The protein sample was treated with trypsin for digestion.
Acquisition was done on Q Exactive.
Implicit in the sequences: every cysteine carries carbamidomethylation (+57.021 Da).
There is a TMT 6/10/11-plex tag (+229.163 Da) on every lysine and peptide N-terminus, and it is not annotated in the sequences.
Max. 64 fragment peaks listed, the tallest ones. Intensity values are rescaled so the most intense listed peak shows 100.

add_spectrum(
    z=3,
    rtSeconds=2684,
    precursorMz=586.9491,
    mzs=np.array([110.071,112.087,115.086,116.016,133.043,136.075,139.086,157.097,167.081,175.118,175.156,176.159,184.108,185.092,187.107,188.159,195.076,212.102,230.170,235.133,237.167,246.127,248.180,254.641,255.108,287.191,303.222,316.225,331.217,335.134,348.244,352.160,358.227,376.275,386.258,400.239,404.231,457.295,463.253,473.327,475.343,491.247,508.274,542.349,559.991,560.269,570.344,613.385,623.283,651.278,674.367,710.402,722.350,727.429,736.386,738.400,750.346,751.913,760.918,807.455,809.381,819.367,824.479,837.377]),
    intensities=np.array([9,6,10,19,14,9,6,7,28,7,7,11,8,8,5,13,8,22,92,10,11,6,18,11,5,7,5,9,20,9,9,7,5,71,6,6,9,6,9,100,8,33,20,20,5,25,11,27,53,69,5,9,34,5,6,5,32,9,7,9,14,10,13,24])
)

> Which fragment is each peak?
- y2, 473.33
- intact tag, 230.17
- y1, 376.28
- b3, 651.28
- a3, 623.28
- a4, 722.35
- b2, 491.25
- b4, 750.35
- int. SP-18, 167.08
- y4-98, 613.39
- b5, 837.38
- int. PN, 212.10
- b1, 331.22
- y3-98, 542.35
- imm(C(cam)), 133.04
- a5, 809.38
- y6-98, 824.48
- y2(2+), 237.17
- b5-18, 819.37
- a2, 463.25
- int. SP, 185.09
- int. PN-28, 184.11
- int. SP-28, 157.10
- y5-98, 727.43
- a1, 303.22
- int. VS, 187.11

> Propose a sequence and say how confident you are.
TCCVSPNAS(ph)PK - almost certain, 99%